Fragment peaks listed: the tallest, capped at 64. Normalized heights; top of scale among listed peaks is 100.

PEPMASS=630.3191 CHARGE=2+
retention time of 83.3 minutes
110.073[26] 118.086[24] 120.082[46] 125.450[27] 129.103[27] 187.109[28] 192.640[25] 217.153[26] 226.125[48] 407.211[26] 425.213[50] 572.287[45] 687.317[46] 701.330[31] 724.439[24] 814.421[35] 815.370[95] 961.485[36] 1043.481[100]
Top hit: HSSIFDQLDVV
Est. probability: 99%
Modifications: none
Molecular formula: C56H86N14O19
Theoretical neutral mass: 1258.6194 Da
Error: +3.4 ppm
Explained intensity: 63%
Backbone bonds with an ion: 6 of 10
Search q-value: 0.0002
Protein's organism: Homo sapiens
Measured neutral mass: 1258.624 Da
Specificity: one end was not made by the enzyme
Ions assigned: 118.086 (y_1), 217.153 (y_2), 425.213 (b_4), 572.287 (b_5), 687.317 (b_6), 815.370 (b_7), 1043.481 (b_9), 407.211 (b_4-H2O), 110.073 (Imm-H), 120.082 (Imm-F)

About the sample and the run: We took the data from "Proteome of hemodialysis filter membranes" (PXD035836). The sample comes from Homo sapiens. Digestion was done with trypsin. These are HCD spectra.